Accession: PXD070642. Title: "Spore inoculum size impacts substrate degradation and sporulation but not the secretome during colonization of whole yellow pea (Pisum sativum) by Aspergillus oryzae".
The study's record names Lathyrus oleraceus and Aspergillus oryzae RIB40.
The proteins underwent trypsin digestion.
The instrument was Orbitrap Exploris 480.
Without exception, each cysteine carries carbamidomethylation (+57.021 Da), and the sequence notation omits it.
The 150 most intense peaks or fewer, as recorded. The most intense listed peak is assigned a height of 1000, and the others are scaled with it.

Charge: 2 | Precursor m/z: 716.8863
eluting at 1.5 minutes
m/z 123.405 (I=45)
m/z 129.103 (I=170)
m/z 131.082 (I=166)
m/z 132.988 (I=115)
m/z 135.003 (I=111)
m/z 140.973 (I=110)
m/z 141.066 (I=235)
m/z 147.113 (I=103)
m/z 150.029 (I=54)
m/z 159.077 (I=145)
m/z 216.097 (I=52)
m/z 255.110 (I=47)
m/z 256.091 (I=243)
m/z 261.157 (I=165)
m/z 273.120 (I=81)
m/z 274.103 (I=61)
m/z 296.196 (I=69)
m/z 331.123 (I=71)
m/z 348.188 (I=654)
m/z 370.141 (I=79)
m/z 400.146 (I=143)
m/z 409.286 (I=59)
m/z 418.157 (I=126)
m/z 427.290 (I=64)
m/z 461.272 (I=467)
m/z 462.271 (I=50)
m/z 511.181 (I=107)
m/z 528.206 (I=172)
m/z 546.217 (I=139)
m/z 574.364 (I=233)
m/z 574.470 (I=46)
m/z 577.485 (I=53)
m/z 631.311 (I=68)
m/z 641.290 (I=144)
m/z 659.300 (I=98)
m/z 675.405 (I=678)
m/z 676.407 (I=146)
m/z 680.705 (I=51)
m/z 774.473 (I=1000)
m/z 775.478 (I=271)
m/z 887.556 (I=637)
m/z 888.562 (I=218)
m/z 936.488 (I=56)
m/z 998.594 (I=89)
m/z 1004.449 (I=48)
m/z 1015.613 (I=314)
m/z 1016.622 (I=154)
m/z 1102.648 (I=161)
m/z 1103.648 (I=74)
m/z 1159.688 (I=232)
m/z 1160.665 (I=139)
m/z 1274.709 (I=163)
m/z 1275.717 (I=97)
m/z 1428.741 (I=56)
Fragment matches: 129.103 = y1-H2O+ | 131.082 = a2+ | 141.066 = b2-H2O+ | 147.113 = y1+ | 159.077 = b2+ | 216.097 = int. SQ | 255.110 = int. GSQ-H2O | 256.091 = b3-H2O+ | 261.157 = y2+ | 273.120 = int. GSQ | 274.103 = b3+ | 331.123 = b4+ | 348.188 = y3+ | 400.146 = b5-H2O+ | 418.157 = b5+ | 427.290 = int. IVTI | 461.272 = y4+ | 462.271 = y4+ isotope | 528.206 = b6-H2O+ | 546.217 = b6+ | 574.364 = y5+ | 641.290 = b7-H2O+ | 659.300 = b7+ | 675.405 = y6+ | 676.407 = y6+ isotope | 774.473 = y7+ | 775.478 = y7+ isotope | 887.556 = y8+ | 888.562 = y8+ isotope | 998.594 = y9-NH3+ | 1015.613 = y9+ | 1016.622 = y9+ isotope | 1102.648 = y10+ | 1103.648 = y10+ isotope | 1274.709 = y12+ | 1275.717 = y12+ isotope
Interpretation: GTDGSQIVTILSNK
Assignment confidence: near certain, 99%
Cleavages seen: 12 of 13; Precursor neutral mass: 1431.758 Da